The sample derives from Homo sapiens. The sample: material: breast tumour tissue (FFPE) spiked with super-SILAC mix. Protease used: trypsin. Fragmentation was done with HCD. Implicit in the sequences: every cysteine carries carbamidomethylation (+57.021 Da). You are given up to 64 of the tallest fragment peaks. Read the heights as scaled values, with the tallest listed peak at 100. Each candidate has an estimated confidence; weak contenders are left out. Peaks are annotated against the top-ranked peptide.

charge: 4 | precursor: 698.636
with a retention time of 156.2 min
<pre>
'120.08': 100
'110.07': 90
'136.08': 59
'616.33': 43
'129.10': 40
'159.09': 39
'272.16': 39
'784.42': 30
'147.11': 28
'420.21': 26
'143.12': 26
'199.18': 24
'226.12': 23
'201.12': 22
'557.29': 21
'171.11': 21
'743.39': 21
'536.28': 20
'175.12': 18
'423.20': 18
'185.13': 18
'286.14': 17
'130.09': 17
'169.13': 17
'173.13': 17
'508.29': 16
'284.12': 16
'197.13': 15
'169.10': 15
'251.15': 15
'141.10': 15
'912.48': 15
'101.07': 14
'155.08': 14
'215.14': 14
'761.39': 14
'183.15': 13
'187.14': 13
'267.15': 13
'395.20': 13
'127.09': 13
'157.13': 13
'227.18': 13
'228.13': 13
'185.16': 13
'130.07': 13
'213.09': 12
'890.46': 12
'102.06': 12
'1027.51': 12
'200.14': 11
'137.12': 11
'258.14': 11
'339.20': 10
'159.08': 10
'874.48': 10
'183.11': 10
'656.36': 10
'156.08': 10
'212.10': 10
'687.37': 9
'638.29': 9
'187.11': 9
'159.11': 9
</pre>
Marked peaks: 147.11 is y_1 +K | 420.21 is y_4 +SGE | 616.33 is y_6 +PV | 687.37 is y_7 +A | 784.42 is y_8 +P | 912.48 is y_10 +GA | 1027.51 is y_11 +N[Deamidated] | 171.11 is b_2 +IG | 286.14 is b_3 +D | 536.28 is b_5 +LH | 761.39 is b_7 +PQ | 874.48 is b_8 +I | 129.10 is y_1-H2O | 130.09 is y_1-NH3 | 143.12 is a_2 | 258.14 is a_3 | 508.29 is a_5 | 226.12 is int(GAP) | 339.20 is int(PQI) | 423.20 is int(GDLH) | 101.07 is Q immonium | 102.06 is E immonium | 110.07 is H immonium
Best match: IGDLHPQIVNLLKSVHN[Deamidated]GAPAPVSGEK (strong)
Modified residues: deamidation on N17
Molecular formula: C124H203N35O38
Calculated mass: 2790.5028 Da
Bond coverage: 12 of 26
Source protein: Collagen alpha-3(VI) chain (COL6A3, P12111)
Position in protein: 1002-1028
Species: Homo sapiens
Residues whose order the peaks leave open: I1-G2, L4-H5, P6-Q7, V9-H16, G18-A19, P22-V23, S24-E26